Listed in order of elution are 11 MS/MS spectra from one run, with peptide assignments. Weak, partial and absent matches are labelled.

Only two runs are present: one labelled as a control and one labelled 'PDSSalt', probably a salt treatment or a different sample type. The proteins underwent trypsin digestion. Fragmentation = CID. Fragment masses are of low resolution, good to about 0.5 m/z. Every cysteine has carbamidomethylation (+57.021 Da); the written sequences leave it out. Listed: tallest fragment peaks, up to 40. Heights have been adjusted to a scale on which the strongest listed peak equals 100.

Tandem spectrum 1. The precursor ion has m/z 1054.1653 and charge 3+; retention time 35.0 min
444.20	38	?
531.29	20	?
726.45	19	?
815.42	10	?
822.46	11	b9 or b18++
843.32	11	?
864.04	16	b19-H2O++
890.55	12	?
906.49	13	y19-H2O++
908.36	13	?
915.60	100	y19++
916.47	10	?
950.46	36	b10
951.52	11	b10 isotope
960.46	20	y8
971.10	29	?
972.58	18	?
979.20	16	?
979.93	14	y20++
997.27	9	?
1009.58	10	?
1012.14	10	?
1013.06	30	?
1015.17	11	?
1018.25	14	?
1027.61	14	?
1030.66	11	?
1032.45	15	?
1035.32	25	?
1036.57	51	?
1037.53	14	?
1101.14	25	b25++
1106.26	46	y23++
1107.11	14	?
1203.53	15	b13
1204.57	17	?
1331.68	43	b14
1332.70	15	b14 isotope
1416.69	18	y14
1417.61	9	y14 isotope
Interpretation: AASAQQHGAQPGVQPGTGTPSSGGAPTENVNMR [60%]
Precursor neutral mass: 3159.474 Da

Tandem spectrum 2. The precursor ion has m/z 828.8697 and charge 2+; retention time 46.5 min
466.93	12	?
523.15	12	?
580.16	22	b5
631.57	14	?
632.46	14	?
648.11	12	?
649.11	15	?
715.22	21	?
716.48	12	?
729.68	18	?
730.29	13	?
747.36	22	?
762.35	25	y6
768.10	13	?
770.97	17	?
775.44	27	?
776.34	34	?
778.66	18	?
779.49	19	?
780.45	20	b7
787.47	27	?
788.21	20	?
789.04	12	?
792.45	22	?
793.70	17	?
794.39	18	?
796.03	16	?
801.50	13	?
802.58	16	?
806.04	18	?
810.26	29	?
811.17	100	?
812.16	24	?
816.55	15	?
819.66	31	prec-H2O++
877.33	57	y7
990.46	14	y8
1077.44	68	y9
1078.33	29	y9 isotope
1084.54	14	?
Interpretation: TSYDISLDDETQNR [90%]
Elemental formula: C67H105N19O30
Backbone bonds with an ion: 4 of 13
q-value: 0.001
Precursor neutral mass: 1655.725 Da

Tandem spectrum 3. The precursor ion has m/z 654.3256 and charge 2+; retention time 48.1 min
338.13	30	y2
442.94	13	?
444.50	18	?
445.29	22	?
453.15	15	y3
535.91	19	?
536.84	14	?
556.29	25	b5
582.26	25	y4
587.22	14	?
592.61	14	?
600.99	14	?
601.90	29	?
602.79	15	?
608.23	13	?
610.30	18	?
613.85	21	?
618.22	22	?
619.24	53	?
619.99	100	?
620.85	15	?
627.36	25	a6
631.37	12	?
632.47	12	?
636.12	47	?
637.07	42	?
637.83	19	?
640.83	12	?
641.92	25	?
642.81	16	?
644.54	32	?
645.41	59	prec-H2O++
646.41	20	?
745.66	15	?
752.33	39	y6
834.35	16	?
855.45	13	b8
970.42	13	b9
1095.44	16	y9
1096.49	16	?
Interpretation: IVDDIVAEDYR [99%]
Elemental formula: C57H90N14O21
Backbone bonds with an ion: 5 of 10
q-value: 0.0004
Precursor neutral mass: 1306.637 Da

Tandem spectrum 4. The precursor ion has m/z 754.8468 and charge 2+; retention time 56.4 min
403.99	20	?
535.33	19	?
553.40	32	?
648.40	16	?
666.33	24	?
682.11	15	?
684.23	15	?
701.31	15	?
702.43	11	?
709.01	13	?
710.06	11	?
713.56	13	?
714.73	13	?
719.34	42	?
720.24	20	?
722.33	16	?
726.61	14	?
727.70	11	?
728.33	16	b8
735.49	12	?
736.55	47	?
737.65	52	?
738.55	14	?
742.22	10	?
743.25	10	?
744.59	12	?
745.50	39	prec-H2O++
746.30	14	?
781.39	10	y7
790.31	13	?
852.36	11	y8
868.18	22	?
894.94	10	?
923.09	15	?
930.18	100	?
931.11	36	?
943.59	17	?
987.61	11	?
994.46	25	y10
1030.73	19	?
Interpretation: NDDAVAAAEEAAFSK [90%]
Elemental formula: C63H97N17O26
Backbone bonds with an ion: 3 of 14
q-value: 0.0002
Precursor neutral mass: 1507.679 Da

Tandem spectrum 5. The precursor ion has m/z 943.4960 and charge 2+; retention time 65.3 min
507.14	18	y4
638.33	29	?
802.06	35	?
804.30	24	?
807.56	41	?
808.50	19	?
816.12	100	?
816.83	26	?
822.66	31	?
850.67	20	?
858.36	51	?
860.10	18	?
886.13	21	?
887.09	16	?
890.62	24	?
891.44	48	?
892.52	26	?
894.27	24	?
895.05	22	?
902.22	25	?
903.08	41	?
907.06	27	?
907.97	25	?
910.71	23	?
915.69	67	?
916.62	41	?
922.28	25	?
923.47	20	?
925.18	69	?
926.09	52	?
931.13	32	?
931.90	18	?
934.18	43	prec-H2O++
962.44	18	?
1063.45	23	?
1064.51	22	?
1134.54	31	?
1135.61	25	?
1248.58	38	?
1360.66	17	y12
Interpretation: FIKHLQVVVADEMDNK [50%] / HDLTLGNGTLFGLRSER [20%]
More than one sequence is compatible with the scan.
Precursor neutral mass: 1884.977 Da

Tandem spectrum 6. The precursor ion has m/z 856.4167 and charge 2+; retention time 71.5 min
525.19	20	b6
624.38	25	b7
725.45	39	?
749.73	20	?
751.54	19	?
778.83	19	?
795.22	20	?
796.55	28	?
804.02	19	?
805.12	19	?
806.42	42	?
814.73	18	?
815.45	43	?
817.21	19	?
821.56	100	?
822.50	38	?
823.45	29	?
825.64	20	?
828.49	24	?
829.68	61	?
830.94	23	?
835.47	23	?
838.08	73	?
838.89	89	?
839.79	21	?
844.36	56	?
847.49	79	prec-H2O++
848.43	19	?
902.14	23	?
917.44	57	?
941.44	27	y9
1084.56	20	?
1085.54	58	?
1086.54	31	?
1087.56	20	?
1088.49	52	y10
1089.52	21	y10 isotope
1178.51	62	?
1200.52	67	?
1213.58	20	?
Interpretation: (pyro)-QLATAGVFSATDAGTYR [60%]
Precursor neutral mass: 1710.819 Da

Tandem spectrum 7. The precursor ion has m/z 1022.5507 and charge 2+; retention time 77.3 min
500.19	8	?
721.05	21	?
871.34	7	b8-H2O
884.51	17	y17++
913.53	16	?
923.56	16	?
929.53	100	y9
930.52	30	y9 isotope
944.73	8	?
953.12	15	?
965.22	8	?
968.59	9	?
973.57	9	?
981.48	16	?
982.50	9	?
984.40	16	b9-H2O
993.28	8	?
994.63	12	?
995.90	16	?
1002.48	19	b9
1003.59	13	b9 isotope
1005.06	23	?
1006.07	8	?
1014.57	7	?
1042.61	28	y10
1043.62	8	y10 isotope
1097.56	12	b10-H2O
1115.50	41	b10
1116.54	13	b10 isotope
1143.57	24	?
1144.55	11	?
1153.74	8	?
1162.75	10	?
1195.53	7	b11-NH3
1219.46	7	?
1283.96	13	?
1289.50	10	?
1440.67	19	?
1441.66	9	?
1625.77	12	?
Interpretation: EFPVTEDALLPVGTTISVR [60%]
Precursor neutral mass: 2043.087 Da

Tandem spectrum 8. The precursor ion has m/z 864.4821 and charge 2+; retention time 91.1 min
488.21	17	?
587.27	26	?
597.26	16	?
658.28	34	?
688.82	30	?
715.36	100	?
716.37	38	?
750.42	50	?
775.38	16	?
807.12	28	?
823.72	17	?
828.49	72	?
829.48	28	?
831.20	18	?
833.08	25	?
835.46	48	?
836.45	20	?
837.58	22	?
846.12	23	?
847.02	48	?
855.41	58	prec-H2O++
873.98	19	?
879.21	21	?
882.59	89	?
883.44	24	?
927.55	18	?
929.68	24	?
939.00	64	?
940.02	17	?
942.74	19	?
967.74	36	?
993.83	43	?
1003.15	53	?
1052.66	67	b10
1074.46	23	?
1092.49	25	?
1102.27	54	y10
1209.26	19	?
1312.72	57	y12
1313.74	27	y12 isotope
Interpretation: WAGTPLLLEASELLSK [60%]
Precursor neutral mass: 1726.950 Da

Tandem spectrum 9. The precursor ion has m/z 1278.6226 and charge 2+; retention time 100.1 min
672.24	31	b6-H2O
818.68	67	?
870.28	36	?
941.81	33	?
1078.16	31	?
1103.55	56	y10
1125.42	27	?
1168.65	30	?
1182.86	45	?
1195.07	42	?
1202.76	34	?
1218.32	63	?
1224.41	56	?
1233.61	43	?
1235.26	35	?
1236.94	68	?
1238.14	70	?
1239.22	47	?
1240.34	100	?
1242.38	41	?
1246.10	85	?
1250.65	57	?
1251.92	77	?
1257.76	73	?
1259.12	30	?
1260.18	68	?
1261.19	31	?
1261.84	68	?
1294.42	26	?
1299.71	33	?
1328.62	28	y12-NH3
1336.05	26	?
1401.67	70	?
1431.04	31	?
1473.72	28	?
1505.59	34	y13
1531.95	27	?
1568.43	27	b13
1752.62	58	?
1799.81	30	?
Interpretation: VADQYLDFVCLEDGLFSLAQPR [60%]
Precursor neutral mass: 2555.231 Da

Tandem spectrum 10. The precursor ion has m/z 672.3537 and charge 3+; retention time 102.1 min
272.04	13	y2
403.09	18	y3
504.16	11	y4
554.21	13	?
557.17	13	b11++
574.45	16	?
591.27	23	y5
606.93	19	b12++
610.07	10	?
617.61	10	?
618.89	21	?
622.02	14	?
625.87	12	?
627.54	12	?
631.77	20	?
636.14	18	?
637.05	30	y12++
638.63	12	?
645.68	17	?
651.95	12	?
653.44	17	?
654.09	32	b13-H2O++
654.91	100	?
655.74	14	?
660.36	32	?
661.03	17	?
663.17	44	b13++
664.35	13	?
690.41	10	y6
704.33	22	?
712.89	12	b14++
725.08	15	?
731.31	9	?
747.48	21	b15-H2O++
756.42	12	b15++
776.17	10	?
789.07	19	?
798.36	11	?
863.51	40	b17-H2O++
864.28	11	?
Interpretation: ETENGLVEAVAVLVSTMPR [90%]
Elemental formula: C86H147N23O30S
Backbone bonds with an ion: 8 of 18
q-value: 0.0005
Precursor neutral mass: 2014.039 Da

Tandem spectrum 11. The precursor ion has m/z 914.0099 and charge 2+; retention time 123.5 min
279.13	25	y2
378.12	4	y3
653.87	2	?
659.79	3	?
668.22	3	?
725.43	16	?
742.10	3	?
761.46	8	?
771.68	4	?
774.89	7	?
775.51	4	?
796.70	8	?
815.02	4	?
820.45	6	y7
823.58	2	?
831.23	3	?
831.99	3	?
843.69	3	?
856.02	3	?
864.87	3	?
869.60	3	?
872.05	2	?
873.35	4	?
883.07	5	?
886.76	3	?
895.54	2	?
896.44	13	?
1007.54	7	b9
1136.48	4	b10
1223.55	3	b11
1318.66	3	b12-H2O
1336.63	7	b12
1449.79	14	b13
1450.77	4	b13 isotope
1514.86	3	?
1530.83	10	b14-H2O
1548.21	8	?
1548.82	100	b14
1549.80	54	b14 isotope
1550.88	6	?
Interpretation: ELAPLQELIESIIVPY [90%]
Elemental formula: C86H139N17O26
Backbone bonds with an ion: 6 of 15
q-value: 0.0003
Precursor neutral mass: 1826.005 Da